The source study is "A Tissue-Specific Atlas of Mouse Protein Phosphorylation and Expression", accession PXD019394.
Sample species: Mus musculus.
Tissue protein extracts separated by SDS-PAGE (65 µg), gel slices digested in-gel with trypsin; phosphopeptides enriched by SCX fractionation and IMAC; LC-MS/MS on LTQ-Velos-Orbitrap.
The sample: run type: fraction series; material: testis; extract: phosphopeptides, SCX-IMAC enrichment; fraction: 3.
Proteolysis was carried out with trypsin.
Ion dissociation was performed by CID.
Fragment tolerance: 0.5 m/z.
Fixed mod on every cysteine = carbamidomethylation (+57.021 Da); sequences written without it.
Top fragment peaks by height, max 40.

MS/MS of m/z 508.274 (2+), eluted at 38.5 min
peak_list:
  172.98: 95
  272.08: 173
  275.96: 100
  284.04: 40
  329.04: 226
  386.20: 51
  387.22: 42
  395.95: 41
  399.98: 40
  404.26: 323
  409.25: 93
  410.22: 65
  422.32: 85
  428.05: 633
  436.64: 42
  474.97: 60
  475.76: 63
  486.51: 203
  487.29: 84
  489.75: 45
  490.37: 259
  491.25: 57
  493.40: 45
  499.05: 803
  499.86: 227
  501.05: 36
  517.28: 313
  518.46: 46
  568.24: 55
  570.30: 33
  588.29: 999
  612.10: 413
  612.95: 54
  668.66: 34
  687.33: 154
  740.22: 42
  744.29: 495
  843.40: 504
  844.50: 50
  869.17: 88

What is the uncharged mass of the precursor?
Neutral mass = 2 × (m/z − 1.00728) = 1014.533 Da.

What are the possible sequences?
(+43.01)-EVGVALQEK - 0.90

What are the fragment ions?
172.98 b1 | 272.08 b2 | 275.96 y2 | 329.04 b3 | 386.20 y3-H2O | 404.26 y3 | 422.32 y8++ | 428.05 b4 | 517.28 y4 | 518.46 y4 13C | 570.30 y5-H2O | 588.29 y5 | 612.10 b6 | 612.95 b6 13C | 687.33 y6 | 740.22 b7 | 744.29 y7 | 843.40 y8 | 844.50 y8 13C | 869.17 b8

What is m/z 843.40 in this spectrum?
The ion y8 gives the peak at m/z 843.40; it corresponds to the last 8 residues (VGVALQEK), charge 1+.